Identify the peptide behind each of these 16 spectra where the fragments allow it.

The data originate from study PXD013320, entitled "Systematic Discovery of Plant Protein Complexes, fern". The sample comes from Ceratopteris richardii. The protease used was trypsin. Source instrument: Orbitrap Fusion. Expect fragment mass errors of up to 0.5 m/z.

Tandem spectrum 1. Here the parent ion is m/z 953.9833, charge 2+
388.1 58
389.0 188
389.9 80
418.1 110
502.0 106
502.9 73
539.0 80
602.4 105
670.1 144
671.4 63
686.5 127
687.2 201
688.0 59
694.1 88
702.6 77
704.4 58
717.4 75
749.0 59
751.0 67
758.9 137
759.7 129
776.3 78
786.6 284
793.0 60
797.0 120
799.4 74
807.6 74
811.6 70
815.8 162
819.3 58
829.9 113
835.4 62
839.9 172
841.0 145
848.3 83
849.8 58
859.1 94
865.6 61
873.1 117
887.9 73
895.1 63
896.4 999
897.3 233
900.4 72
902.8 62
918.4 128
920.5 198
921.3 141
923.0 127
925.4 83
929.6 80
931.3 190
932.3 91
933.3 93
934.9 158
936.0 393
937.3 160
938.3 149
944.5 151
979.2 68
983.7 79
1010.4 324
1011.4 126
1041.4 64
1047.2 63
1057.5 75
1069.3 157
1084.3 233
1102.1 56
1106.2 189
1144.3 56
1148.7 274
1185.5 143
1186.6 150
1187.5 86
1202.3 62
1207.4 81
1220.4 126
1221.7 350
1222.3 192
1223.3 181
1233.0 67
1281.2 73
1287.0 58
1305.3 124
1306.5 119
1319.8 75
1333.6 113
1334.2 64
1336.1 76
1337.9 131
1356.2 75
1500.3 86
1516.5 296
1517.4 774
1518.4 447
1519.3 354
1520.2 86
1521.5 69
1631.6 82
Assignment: no peptide assigned

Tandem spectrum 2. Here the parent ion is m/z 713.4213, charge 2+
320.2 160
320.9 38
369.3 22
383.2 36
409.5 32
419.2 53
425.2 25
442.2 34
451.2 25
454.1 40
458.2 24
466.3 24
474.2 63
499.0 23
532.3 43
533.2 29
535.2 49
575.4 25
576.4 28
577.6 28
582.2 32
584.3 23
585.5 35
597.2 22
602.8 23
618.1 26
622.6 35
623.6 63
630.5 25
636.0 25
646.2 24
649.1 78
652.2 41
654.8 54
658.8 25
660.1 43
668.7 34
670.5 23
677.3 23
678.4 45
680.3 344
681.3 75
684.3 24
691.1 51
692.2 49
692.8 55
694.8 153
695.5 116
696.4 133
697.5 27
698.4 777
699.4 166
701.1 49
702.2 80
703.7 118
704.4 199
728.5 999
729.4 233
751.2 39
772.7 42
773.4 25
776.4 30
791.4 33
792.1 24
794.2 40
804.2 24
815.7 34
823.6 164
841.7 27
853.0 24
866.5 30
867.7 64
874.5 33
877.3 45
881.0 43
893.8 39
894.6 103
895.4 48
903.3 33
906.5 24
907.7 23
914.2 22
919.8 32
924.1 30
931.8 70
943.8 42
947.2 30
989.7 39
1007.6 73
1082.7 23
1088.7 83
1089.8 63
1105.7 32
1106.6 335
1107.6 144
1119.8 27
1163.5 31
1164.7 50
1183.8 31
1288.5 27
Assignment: ALGIETIPVLVGPF (highly likely, 90%)
Chemical formula: C69H112N14O18 | Precursor mass error: +0.1 ppm | Cleavages seen: 4 of 13
Fragment matches:
320.2 y(3)
419.2 y(4)
466.3 b(5)-18
532.3 y(5)
680.3 b(7)-18
681.3 b(7)-18 isotope
698.4 b(7)
699.4 b(7) isotope
704.4 precursor-18(2+)
728.5 y(7)
729.4 y(7) isotope
894.6 b(9)
895.4 b(9) isotope
989.7 b(10)-18
1007.6 b(10)
1088.7 b(11)-18
1089.8 b(11)-18 isotope
1106.6 b(11)
1107.6 b(11) isotope

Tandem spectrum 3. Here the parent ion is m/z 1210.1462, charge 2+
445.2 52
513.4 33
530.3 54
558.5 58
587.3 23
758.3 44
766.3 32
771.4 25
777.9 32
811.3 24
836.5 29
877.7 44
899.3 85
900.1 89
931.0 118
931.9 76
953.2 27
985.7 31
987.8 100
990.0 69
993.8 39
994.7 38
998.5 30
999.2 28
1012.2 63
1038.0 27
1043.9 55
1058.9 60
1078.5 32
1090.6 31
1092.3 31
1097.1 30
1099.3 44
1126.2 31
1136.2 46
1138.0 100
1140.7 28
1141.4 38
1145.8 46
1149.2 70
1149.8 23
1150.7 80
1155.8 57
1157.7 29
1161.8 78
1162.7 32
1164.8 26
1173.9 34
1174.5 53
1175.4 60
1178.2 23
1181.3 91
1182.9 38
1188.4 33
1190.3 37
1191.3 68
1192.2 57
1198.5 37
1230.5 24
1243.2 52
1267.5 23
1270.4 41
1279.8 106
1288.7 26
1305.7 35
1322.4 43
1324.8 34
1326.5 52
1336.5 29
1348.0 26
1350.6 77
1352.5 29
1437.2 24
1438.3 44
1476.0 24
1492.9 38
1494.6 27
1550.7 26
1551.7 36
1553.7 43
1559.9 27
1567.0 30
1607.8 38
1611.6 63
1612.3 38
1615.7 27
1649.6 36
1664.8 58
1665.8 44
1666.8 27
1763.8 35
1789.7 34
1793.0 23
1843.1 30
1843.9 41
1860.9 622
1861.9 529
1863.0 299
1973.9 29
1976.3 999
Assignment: APYLIPVGGSNSLGVWGYLEAVR with an M+1 precursor (highly likely, 90%); PAYLIPVGGSNSLGVWGYLEAVR with an M+1 precursor (less likely, 5%)
Chemical formula: C113H172N28O31 | Cleavages seen: 9 of 22
Fragment matches (top candidate):
445.2 b(4)
530.3 a(5)
587.3 y(5)
811.3 b(8)
931.0 y(18)(2+)
987.8 y(19)(2+)
1326.5 b(14)
1550.7 y(14)
1607.8 y(15)
1611.6 b(16)
1664.8 y(16)
1665.8 y(16) isotope
1763.8 y(17)
1843.9 y(18)-17
1860.9 y(18)
1861.9 y(18) isotope
1973.9 y(19)

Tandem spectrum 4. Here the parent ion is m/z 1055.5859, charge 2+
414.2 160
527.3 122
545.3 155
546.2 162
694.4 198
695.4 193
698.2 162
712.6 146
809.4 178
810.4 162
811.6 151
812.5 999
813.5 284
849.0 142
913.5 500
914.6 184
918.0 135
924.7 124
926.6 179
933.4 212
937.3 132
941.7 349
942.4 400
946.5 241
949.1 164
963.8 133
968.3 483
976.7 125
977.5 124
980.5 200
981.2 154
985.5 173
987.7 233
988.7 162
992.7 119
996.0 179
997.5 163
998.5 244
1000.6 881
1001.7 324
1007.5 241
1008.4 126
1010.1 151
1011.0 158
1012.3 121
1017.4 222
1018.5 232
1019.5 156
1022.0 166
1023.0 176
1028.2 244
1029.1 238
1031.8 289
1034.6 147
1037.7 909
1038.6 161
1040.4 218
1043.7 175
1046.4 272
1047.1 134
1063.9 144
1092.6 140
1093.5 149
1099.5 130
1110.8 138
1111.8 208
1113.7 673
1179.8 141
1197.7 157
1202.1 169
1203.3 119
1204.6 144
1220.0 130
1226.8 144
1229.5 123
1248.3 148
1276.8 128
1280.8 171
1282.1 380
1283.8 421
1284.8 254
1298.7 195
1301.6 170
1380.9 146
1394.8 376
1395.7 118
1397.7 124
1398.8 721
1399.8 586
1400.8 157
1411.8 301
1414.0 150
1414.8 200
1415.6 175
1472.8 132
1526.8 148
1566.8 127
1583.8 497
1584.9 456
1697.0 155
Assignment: QVWIGQN(+0.98)GLLSTPAVSAVIR (almost certain, 98%)
Chemical formula: C95H156N26O28 | Precursor mass error: -0.5 ppm | Cleavages seen: 12 of 19
Fragment matches:
414.2 b(3)
527.3 b(4)
545.3 y(5)
694.4 b(6)-18
809.4 b(7)-18
812.5 y(8)
813.5 y(8) isotope
849.0 y(17)(2+)
913.5 y(9)
914.6 y(9) isotope
942.4 y(18)(2+)
980.5 b(9)-17
997.5 b(9)
1000.6 y(10)
1001.7 y(10) isotope
1092.6 b(10)-18
1113.7 y(11)
1197.7 b(11)
1226.8 y(12)
1283.8 y(13)
1284.8 y(13) isotope
1298.7 b(12)
1398.8 y(14)
1399.8 y(14) isotope
1526.8 y(15)
1566.8 y(16)-17
1583.8 y(16)
1584.9 y(16) isotope
1697.0 y(17)

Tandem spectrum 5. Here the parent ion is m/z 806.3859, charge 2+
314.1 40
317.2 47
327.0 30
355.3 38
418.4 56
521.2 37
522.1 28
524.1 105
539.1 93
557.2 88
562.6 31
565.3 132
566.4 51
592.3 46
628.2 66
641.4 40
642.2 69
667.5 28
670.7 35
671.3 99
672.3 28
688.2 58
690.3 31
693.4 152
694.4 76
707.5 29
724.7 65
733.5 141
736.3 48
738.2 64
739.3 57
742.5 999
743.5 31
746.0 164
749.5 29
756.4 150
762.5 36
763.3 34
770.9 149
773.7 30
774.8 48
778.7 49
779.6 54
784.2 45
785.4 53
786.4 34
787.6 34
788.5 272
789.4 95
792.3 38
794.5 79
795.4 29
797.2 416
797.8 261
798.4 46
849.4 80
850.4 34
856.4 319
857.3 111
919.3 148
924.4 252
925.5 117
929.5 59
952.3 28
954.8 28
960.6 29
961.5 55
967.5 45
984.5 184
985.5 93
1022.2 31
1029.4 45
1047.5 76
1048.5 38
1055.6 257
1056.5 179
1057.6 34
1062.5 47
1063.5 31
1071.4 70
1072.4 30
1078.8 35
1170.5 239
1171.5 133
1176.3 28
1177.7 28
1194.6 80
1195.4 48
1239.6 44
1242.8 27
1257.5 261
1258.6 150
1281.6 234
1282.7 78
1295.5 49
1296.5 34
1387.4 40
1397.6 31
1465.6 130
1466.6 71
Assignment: QSDPLFNPAGSSTYK (more likely than not, 80%)
Fragment matches:
314.1 b(3)-17
524.1 b(5)-17
642.2 y(6)
671.3 b(6)-17
672.3 b(6)-17 isotope
688.2 b(6)
733.5 y(14)-18(2+)
742.5 y(14)(2+)
785.4 b(7)-17
786.4 b(7)-17 isotope
792.3 y(8)-18
797.2 precursor-18(2+)
924.4 y(9)
925.5 y(9) isotope
1071.4 y(10)
1072.4 y(10) isotope
1281.6 y(12)
1282.7 y(12) isotope
1465.6 b(14)

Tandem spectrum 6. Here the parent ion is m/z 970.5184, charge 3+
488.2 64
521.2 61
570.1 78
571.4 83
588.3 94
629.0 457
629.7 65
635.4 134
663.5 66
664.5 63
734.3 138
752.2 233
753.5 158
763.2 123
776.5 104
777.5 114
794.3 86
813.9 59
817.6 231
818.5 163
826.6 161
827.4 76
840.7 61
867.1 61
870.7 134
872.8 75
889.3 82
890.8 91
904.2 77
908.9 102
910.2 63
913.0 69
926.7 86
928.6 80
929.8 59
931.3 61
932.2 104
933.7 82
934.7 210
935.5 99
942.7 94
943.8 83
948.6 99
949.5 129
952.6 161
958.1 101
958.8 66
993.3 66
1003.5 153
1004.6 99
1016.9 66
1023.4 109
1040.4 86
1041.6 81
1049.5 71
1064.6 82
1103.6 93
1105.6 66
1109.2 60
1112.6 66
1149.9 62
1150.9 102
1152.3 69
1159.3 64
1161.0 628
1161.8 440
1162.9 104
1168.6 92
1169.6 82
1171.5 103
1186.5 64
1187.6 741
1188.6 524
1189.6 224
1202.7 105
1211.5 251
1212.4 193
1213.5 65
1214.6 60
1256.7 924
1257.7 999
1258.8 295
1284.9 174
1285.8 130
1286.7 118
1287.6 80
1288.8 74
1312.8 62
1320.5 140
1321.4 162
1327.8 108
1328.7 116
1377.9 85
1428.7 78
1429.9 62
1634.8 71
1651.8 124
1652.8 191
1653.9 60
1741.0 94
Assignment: GPNAM(+15.99)TPEILKPDVTAPGVNILAAWTSK with an M+2 precursor (highly likely, 95%)
Chemical formula: C130H211N33O40S | Cleavages seen: 14 of 27
Fragment matches:
521.2 y(4)
588.3 b(6)
629.0 y(12)(2+)
663.5 y(6)
776.5 y(7)
817.6 b(16)-18(2+)
826.6 b(16)(2+)
870.7 y(17)(2+)
889.3 y(8)
934.7 y(18)(2+)
1003.5 y(9)
1004.6 y(9) isotope
1023.4 b(10)-17
1040.4 b(10)
1161.0 y(22)(2+)
1168.6 b(11)
1169.6 b(11) isotope
1211.5 y(23)(2+)
1256.7 y(12)
1284.9 y(24)(2+)
1320.5 y(25)(2+)
1327.8 y(13)
1328.7 b(26)-18(2+)
1428.7 y(14)
1429.9 y(14) isotope
1634.8 b(16)-17
1651.8 b(16)

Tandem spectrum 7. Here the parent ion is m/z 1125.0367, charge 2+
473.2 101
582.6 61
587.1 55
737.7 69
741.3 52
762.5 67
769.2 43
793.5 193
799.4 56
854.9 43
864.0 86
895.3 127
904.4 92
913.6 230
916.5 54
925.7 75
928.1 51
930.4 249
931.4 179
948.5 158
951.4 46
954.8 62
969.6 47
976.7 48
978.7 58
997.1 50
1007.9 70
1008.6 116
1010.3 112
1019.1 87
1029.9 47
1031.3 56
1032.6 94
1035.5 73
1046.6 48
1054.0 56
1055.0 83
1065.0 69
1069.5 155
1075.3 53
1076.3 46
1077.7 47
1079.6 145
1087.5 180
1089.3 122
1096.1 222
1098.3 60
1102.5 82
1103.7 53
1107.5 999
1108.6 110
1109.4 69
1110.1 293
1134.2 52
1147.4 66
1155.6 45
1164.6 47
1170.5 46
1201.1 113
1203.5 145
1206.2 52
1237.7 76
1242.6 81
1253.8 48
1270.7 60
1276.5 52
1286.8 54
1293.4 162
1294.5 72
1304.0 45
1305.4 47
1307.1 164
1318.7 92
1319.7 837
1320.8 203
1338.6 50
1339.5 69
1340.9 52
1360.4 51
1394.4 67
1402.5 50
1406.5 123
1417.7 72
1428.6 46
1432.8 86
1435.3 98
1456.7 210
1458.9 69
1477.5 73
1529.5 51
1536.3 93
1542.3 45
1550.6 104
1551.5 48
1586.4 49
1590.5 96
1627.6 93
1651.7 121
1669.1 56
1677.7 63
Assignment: EDVVKEDDPTNNVPDTVFSK with an M+1 precursor (about even, 50%)
Fragment matches:
793.5 y(7)
930.4 b(8)
931.4 b(8) isotope
1010.3 b(9)-17
1102.5 y(10)-18
1203.5 y(11)-18
1242.6 b(11)
1318.7 y(12)
1338.6 b(12)-18
1339.5 b(12)-17
1677.7 y(15)

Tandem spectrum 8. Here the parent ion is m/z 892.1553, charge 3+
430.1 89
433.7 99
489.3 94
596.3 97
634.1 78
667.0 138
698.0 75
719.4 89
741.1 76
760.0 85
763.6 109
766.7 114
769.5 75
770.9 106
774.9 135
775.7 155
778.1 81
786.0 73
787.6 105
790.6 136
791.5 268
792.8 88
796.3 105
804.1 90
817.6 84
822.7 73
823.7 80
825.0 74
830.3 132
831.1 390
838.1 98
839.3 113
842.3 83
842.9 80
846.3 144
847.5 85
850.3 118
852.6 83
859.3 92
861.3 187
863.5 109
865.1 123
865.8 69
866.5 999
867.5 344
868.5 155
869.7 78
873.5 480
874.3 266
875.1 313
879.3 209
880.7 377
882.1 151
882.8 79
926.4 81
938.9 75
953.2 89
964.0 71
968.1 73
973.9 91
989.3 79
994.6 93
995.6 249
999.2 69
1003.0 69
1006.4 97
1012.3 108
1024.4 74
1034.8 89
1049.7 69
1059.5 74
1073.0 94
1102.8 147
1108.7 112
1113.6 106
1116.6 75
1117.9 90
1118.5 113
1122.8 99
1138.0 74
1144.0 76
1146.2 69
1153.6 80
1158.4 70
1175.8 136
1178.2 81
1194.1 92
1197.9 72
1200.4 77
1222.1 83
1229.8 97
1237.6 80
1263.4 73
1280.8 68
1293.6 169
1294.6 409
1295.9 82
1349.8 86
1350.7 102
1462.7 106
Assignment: TLHGASSIILNTVEELEPEPIAALR with an M+1 precursor (highly likely, 85%)
Chemical formula: C118H197N31O39 | Cleavages seen: 8 of 24
Fragment matches:
769.5 y(7)
831.1 b(16)-18(2+)
866.5 y(8)
867.5 y(8) isotope
880.7 b(9)
953.2 b(18)(2+)
995.6 y(9)
1108.7 y(10)
1122.8 b(21)(2+)
1158.4 b(22)(2+)
1237.6 y(11)

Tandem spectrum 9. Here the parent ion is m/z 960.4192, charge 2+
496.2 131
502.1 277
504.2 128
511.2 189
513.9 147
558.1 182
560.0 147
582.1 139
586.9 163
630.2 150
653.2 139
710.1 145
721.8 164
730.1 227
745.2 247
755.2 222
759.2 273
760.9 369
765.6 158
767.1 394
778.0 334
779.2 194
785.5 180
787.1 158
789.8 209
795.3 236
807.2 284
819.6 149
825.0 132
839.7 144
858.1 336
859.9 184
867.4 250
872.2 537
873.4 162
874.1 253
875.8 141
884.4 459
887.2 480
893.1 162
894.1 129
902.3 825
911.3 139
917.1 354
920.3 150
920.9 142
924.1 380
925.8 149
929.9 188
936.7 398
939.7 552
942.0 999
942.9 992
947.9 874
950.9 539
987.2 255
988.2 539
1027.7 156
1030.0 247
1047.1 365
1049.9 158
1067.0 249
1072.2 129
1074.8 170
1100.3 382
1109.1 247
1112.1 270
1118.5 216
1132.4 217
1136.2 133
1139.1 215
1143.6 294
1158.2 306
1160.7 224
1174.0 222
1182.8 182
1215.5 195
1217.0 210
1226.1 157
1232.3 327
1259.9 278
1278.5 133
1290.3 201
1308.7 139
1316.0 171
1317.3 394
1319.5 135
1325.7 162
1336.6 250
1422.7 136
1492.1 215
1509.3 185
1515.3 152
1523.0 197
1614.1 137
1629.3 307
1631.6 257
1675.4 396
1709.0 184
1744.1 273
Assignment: DSGEWEDIDIEKPDDR with an M+1 precursor (more likely than not, 80%)
Fragment matches:
502.1 y(4)
630.2 y(5)
759.2 y(6)
872.2 y(7)
873.4 y(7) isotope
902.3 y(15)(2+)
950.9 precursor-18(2+)
987.2 y(8)
1047.1 b(9)
1100.3 y(9)
1215.5 y(10)
1629.3 b(14)

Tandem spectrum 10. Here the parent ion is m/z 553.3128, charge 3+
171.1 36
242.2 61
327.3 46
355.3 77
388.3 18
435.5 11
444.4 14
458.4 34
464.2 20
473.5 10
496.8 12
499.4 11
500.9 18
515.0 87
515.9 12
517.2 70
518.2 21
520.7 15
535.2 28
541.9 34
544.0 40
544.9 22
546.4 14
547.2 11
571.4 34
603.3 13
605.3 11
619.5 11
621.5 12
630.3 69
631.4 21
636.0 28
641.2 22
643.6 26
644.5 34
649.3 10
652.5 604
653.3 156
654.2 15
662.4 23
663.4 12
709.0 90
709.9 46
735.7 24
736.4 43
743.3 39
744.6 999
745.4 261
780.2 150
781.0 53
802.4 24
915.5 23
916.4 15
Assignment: VAALPDGGVLLLENVR plus a sodium ion in place of a proton (+21.982 Da), site not determined (highly likely, 90%)
Fragment matches:
171.1 b(2)
242.2 b(3)
355.3 b(4)
458.4 b(10)(2+)
515.0 b(11)(2+)
517.2 y(4)
518.2 y(4) isotope
535.2 y(10)(2+)
630.3 y(5)
631.4 y(5) isotope
636.0 b(13)(2+)
652.5 y(12)(2+)
709.0 y(13)(2+)
743.3 y(6)
744.6 y(14)(2+)
780.2 y(15)(2+)
802.4 b(9)
915.5 b(10)
916.4 b(10) isotope

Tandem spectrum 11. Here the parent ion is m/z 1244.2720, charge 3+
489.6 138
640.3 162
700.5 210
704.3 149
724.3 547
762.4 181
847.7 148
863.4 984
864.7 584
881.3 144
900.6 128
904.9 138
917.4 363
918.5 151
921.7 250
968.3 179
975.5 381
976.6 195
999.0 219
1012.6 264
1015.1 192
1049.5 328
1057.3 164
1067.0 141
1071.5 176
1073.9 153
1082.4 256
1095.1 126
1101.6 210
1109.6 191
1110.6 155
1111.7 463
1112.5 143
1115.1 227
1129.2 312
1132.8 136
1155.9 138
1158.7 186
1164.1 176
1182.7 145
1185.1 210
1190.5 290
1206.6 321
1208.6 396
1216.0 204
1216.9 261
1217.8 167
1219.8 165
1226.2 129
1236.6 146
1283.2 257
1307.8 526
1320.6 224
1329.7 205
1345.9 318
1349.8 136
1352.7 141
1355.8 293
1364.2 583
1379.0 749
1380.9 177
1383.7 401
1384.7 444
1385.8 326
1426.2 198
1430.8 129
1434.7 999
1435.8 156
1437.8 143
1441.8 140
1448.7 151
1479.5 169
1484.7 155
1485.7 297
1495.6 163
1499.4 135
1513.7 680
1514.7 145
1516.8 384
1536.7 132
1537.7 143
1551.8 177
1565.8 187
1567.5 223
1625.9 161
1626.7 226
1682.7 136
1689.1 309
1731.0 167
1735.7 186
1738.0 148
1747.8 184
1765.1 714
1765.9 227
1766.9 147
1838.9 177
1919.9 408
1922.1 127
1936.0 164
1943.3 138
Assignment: LDANENPYGPPPEVLEALGQLEFPYIYPDPESR with an M+1 precursor (highly likely, 90%)
Chemical formula: C171H249N39O55 | Cleavages seen: 11 of 32
Fragment matches:
640.3 b(6)-17
700.5 y(6)
863.4 y(7)
917.4 b(8)
918.5 b(8) isotope
1071.5 b(10)
1109.6 b(21)(2+)
1236.6 y(10)
1379.0 y(24)(2+)
1383.7 y(11)
1434.7 b(26)(2+)
1537.7 y(27)(2+)
1625.9 y(13)
1735.7 b(16) or y(14)-18
1919.9 b(18)

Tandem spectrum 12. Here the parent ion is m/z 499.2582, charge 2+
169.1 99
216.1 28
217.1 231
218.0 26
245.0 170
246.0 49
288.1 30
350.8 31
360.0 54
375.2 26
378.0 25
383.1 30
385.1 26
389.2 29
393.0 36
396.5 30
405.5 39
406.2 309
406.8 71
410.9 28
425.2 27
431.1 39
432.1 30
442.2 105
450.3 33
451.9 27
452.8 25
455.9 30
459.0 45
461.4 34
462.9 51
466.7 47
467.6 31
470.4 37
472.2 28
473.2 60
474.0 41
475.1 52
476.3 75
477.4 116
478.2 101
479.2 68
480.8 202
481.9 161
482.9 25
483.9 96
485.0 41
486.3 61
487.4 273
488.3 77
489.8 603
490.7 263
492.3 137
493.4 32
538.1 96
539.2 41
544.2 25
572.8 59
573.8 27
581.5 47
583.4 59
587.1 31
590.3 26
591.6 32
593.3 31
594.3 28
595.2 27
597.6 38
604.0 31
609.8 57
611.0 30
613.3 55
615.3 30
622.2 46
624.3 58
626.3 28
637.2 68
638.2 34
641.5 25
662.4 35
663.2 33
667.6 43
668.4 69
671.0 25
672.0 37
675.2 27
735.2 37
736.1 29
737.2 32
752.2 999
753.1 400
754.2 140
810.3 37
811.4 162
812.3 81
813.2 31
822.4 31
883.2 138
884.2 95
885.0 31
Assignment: IMDVYLDK with an M+1 precursor (almost certain, 98%)
Chemical formula: C45H73N9O14S | Cleavages seen: 5 of 7
Fragment matches:
217.1 a(2)
245.0 b(2)
360.0 b(3)
375.2 y(3)
442.2 y(7)(2+)
459.0 b(4)
489.8 precursor-18(2+)
538.1 y(4)
539.2 y(4) isotope
622.2 b(5)
637.2 y(5)
638.2 y(5) isotope
752.2 y(6)
753.1 y(6) isotope
883.2 y(7)
884.2 y(7) isotope

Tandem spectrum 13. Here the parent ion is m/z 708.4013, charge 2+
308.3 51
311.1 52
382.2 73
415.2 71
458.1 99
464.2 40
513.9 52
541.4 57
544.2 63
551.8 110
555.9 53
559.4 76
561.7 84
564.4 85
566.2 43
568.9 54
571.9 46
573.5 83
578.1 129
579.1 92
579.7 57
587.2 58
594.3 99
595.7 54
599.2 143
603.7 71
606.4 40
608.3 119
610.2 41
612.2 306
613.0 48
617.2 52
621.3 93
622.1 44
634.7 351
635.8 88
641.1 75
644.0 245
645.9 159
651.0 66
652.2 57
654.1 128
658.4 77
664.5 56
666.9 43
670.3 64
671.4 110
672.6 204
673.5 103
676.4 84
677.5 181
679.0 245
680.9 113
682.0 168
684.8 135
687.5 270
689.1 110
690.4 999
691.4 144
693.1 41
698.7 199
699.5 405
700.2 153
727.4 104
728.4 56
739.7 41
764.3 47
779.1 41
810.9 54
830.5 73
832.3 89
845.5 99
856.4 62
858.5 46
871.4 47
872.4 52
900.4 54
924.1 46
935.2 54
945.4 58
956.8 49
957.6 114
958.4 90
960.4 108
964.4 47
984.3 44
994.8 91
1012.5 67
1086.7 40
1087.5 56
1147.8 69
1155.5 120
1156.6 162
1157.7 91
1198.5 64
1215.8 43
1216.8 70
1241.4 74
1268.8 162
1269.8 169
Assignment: AKEETERPTLIK with an M+1 precursor (almost certain, 99%)
Chemical formula: C61H107N17O21 | Cleavages seen: 8 of 11
Fragment matches:
311.1 b(3)-18
458.1 b(4)
541.4 b(5)-18
559.4 b(5)
608.3 y(10)(2+)
634.7 b(11)(2+)
670.3 b(6)-18
671.4 b(6)-17
672.6 y(11)(2+)
727.4 y(6)
728.4 y(6) isotope
856.4 y(7)
957.6 y(8)
1086.7 y(9)
1155.5 b(10)
1268.8 b(11)

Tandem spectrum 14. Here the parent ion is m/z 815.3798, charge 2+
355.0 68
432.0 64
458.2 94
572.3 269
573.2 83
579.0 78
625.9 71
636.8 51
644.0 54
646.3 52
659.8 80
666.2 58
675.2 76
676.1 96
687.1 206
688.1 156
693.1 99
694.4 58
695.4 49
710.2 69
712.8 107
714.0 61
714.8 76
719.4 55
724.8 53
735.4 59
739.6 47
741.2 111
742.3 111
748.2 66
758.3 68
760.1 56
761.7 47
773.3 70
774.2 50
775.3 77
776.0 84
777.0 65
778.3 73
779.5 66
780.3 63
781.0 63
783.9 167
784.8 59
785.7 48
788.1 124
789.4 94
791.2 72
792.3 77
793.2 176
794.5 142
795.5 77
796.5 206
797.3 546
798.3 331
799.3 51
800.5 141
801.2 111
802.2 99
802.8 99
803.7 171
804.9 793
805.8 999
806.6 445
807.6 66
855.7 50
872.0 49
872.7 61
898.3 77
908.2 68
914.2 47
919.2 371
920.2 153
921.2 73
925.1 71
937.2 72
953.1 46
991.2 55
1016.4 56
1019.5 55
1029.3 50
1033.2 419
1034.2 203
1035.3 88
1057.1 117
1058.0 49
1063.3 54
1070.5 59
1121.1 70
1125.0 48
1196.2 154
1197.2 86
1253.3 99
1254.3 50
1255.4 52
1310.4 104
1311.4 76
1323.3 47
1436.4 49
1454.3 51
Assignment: FGNGGYNTMDNGLLR with an M+1 precursor (almost certain, 99%)
Chemical formula: C69H105N21O23S | Cleavages seen: 11 of 14
Fragment matches:
458.2 y(4)
572.3 y(5)
573.2 y(5) isotope
579.0 b(6)-17
687.1 y(6)
693.1 b(7)-17
710.2 b(7)
712.8 y(13)(2+)
741.2 y(14)(2+)
793.2 b(8)-18
801.2 y(7)-17
805.8 precursor-18(2+)
919.2 y(8)
920.2 y(8) isotope
925.1 b(9)-17
1033.2 y(9)
1034.2 y(9) isotope
1057.1 b(10)
1058.0 b(10) isotope
1196.2 y(10)
1197.2 y(10) isotope
1253.3 y(11)
1254.3 y(11) isotope
1310.4 y(12)
1311.4 y(12) isotope
1323.3 b(13)-18
1436.4 b(14)-18
1454.3 b(14)

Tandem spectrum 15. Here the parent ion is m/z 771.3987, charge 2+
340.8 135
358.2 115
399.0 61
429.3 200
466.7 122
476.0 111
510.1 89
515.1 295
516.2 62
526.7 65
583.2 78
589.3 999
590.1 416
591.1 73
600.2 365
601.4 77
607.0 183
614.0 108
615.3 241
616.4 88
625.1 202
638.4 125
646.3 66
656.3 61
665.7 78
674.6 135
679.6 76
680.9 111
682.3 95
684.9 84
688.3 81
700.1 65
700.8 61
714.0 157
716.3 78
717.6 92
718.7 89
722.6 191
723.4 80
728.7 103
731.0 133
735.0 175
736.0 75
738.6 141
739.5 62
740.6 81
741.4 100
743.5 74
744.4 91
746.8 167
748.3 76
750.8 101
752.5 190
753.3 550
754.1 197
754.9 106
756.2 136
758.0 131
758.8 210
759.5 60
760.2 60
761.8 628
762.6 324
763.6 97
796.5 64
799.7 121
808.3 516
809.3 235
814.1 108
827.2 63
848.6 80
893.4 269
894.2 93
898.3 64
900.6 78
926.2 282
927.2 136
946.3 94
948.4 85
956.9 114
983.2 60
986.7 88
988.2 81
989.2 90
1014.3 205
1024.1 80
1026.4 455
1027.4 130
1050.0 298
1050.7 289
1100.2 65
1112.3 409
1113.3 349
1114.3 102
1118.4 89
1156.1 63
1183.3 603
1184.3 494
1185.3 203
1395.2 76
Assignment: RGWDAQVLGEAPNK with an M+1 precursor (almost certain, 98%)
Chemical formula: C67H105N21O21 | Cleavages seen: 6 of 13
Fragment matches:
358.2 y(3)
429.3 y(4)
515.1 b(4)
516.2 b(4) isotope
615.3 y(6)
616.4 y(6) isotope
714.0 b(6)
761.8 precursor-18(2+)
827.2 y(8)
898.3 a(8)
926.2 b(8)
927.2 b(8) isotope
983.2 b(9)
1026.4 y(10)
1027.4 y(10) isotope
1112.3 b(10)
1113.3 b(10) isotope
1183.3 b(11)
1184.3 b(11) isotope

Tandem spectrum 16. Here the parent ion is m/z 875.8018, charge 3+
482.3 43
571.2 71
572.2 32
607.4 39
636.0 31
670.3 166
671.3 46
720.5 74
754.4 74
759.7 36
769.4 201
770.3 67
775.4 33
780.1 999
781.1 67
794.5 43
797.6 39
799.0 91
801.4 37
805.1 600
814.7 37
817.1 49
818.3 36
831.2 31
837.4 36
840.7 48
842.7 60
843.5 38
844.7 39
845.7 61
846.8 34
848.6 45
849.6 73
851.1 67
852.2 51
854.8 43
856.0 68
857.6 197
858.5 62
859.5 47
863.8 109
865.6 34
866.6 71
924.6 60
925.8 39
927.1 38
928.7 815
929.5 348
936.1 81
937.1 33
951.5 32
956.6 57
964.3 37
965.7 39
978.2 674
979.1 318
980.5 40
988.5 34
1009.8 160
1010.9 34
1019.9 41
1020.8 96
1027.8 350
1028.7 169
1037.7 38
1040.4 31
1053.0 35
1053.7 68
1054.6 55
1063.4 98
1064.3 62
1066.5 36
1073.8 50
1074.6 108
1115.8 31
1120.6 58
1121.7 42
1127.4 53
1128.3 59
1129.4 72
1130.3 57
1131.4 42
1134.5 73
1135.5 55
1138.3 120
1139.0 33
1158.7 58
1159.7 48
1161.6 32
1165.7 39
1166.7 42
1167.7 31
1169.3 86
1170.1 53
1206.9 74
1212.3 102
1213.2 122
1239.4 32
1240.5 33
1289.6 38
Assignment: VIHQEFGILQGLMTTVHATTATQK with an M+1 precursor (almost certain, 99%)
Chemical formula: C116H190N32O35S | Cleavages seen: 11 of 23
Fragment matches:
607.4 b(5)
720.5 y(7)
754.4 b(6)
799.0 y(22)-18(3+)
805.1 y(22)(3+)
857.6 y(8)
858.5 y(8) isotope
924.6 b(8)
925.8 b(8) isotope
936.1 y(18)(2+)
956.6 y(9)
1009.8 y(19)(2+)
1037.7 b(9)
1138.3 y(21)(2+)
1158.7 y(11)
1159.7 y(11) isotope
1165.7 b(10)